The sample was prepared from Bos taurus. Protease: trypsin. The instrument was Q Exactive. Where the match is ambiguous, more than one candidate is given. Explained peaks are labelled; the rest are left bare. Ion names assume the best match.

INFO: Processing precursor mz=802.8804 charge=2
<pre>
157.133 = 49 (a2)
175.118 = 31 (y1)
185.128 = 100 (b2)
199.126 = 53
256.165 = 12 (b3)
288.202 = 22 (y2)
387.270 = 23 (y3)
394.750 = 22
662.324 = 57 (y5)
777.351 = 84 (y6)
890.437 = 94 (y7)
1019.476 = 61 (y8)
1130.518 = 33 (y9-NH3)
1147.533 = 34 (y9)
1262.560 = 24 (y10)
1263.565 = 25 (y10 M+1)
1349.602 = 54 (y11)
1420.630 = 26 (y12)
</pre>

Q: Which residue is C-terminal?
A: Arginine, R.

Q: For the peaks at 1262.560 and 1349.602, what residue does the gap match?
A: The match is serine (S): gap 87.042, residue mass 87.032.

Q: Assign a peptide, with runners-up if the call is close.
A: LAASDQELDC[Carbamidomethyl]DVLR, almost certain, 99%

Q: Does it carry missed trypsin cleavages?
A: It has none.

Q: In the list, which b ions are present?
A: b2 and b3.

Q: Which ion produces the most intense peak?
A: At m/z 185.128 the ion is b2, which denotes the first 2 residues (LA), charge 1+.